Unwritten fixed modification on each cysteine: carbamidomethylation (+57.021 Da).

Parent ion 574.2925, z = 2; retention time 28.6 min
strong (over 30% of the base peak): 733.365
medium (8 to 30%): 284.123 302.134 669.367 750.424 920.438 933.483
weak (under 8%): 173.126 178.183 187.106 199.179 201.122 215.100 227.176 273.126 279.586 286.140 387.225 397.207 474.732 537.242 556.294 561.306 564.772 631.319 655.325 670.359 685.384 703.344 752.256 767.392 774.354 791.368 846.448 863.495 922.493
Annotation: y4 at 537.242; y6 at 733.365; y7 at 846.448; y8 at 933.483; b2 at 215.100; b3 at 302.134; y6-CH4SO at 669.367; b3-H2O at 284.123; b4-H2O at 397.207; a2 at 187.106; internal-SL at 201.122
Candidate: DVSLPVSM[Oxidation]QR (probable, 90%)
Modifications: oxidation on M8
Chemical formula: C47H82N14O17S
Precursor mass error: +0.1 ppm
Bonds covered: 4 of 9
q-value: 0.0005
Protein match: Mec2 (Mec2, Q9VWL0)
Taxon: Drosophila melanogaster

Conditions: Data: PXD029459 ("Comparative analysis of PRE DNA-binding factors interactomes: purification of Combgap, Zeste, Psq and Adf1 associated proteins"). In terms of species, the sample is from Drosophila melanogaster. Recorded for this sample: strain: S2 cells; material: nuclear extract; extract: immunoprecipitation eluate. The proteins underwent trypsin digestion. Data were collected on Orbitrap Fusion Lumos.